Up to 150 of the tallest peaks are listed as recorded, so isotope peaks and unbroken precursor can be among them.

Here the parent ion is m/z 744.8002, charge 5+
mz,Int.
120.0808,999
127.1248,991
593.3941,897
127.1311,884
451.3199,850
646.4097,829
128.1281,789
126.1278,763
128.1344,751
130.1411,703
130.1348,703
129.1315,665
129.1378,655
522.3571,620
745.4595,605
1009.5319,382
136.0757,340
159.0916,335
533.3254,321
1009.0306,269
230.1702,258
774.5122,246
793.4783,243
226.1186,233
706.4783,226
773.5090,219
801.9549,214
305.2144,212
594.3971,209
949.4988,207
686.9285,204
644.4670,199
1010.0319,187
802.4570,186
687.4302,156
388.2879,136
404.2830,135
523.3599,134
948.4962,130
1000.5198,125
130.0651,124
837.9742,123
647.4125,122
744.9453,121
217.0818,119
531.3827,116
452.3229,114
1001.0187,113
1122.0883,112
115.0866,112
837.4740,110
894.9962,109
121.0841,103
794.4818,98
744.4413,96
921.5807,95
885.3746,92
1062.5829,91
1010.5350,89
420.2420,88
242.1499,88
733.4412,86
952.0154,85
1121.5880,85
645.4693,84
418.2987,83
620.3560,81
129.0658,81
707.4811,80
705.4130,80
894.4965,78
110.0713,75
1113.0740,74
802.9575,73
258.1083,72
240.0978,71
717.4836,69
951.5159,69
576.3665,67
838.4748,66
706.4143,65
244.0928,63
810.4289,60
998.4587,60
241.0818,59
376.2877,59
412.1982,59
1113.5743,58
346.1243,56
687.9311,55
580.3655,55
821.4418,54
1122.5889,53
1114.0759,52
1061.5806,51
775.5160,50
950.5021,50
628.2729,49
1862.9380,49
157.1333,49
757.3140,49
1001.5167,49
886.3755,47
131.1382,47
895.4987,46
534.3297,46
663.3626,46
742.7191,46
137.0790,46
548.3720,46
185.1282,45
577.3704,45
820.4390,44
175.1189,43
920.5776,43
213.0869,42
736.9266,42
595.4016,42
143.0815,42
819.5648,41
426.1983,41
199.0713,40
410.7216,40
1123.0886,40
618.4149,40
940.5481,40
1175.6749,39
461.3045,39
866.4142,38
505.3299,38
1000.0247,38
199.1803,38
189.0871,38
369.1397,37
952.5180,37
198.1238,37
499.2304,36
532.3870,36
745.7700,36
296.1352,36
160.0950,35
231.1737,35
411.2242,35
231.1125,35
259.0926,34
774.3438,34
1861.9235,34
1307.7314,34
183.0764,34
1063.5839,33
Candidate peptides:
#1 [TMTpro]-VELFFK[TMTpro]DDANNDPQWSEEQLIAAK[TMTpro] - 99%
Modified residues: a TMTpro tag on the N-terminus, a TMTpro tag on K6 and a TMTpro tag on K24
Formula: C150[13C]21H262N34[15N]6O51
Precursor error: -0.5 ppm
Intensity explained: 78%
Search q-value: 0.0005
Protein match: Bifunctional phosphoribosylaminoimidazole carboxylase/phosphoribosylaminoimidazole succinocarboxamide synthetase (PAICS, P22234)
Protein positions: 126-149
Measured neutral mass: 3718.965 Da
Residues whose order the peaks leave open: P13-Q14, W15-Q19
Annotation: 120.0808: F immonium, 127.1248: reporter ion, 593.3941: y3, 127.1311: reporter ion, 451.3199: y1, 646.4097: b3, 128.1281: reporter ion, 126.1278: reporter ion, 128.1344: reporter ion, 130.1411: reporter ion, 130.1348: reporter ion, 129.1315: reporter ion, 129.1378: reporter ion, 522.3571: y2, 1009.5319: b12++ isotope, 159.0916: W immonium, 533.3254: b2, 1009.0306: b12++, 793.4783: b4, 226.1186: int. PQ, 706.4783: y4, 801.9549: b8++, 305.2144: intact tag, 594.3971: y3 isotope, 686.9285: b6++, 1010.0319: b12++ 2nd isotope, 802.4570: b8++ isotope, 687.4302: b6++ isotope, 404.2830: b1, 523.3599: y2 isotope, 1000.5198: b12-NH3++, 837.9742: b9++ isotope, 647.4125: b3 isotope, 217.0818: int. SE, 452.3229: y1 isotope, 1001.0187: b12-NH3++ isotope, 1122.0883: b14++ isotope, 115.0866: int. AA-CO, 837.4740: b9++, 894.9962: b10++ isotope, 121.0841: F immonium isotope, 794.4818: b4 isotope, 1010.5350: b12++ 3rd isotope, 242.1499: int. QL, 952.0154: b11++ isotope, 1121.5880: b14++, 707.4811: y4 isotope, 894.4965: b10++, 1113.0740: b14-NH3++, 802.9575: b8++ 2nd isotope, 258.1083: int. EQ, 240.0978: int. EQ-H2O, 951.5159: b11++, 576.3665: y3-NH3, 838.4748: b9++ 2nd isotope, 810.4289: int. FK[TMTpro]DD, 241.0818: int. EE-H2O, 376.2877: a1, 412.1982: int. PQW, 1113.5743: b14-NH3++ isotope, 346.1243: int. SEE, 687.9311: b6++ 2nd isotope, 1122.5889: b14++ 2nd isotope, 1114.0759: b14-NH3++ 2nd isotope, 628.2729: int. PQWSE, 157.1333: int. IA-CO, 757.3140: int. PQWSEE, 1001.5167: b12-NH3++ 2nd isotope, 131.1382: reporter ion, 895.4987: b10++ 2nd isotope, 534.3297: b2 isotope, 663.3626: int. K[TMTpro]DD, 185.1282: int. IA, 577.3704: y3-NH3 isotope, 213.0869: int. DP, 595.4016: y3 2nd isotope, 143.0815: int. AA, 819.5648: y5, 199.0713: int. SE-H2O, 1123.0886: b14++ 3rd isotope, 618.4149: a3, 940.5481: b5, 505.3299: a2, 1000.0247: b12-H2O++, 189.0871: int. SE-CO, 952.5180: b11++ 2nd isotope, 198.1238: int. PQ-CO, 499.2304: int. PQWS, 160.0950: W immonium isotope, 259.0926: int. EE

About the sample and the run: The sample was obtained from Homo sapiens. Peptides were produced with trypsin as the protease. Spectra were acquired by HCD fragmentation; the instrument was Orbitrap Exploris 480.